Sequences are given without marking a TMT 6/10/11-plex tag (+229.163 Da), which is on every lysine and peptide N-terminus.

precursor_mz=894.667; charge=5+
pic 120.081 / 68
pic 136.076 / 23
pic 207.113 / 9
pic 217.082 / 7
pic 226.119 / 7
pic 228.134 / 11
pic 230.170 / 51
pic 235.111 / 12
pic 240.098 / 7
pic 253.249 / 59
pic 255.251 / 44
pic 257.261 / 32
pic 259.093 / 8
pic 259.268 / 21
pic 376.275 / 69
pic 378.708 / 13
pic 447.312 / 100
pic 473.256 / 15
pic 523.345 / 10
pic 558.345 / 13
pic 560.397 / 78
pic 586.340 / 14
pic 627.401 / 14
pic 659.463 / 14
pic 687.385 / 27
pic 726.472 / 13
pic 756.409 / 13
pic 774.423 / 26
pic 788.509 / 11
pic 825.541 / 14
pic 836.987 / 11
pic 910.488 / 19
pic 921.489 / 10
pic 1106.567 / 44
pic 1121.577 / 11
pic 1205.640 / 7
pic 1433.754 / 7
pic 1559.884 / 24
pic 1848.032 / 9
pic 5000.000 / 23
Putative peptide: ENITSFQGVLDGKYDDLSEQSFYMVGGIEEVIAK
Estimated confidence: 90%
Modified residues: only the fixed ones
Formula: C192[13C]12H317N42[15N]3O64S
Calculated monoisotopic mass: 4468.2968 Da
Bond coverage: 14 of 33
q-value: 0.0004
Stretches of unproven order: E1-N2, Q7-G8, L10-D11, G12-K13, Y14-E29
Peak annotations:
* 376.275 = y1
* 447.312 = y2
* 560.397 = y3
* 659.463 = y4
* 788.509 = y5
* 473.256 = b2
* 586.340 = b3
* 687.385 = b4
* 774.423 = b5
* 921.489 = b6
* 1106.567 = b8
* 1205.640 = b9
* 1433.754 = b11
* 1848.032 = b13
* 756.409 = b5-18
* 558.345 = a3
* 217.082 = SE internal
* 228.134 = NI internal
* 259.093 = EE internal
* 120.081 = F immonium
* 136.076 = Y immonium
* 230.170 = whole tag

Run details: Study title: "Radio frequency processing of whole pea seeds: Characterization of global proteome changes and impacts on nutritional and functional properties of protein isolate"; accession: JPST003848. Sample: Lathyrus oleraceus subsp. oleraceus. Conditions of this sample: material: seed protein isolate. The proteins were cleaved with trypsin. For these measurements the instrument was Q Exactive.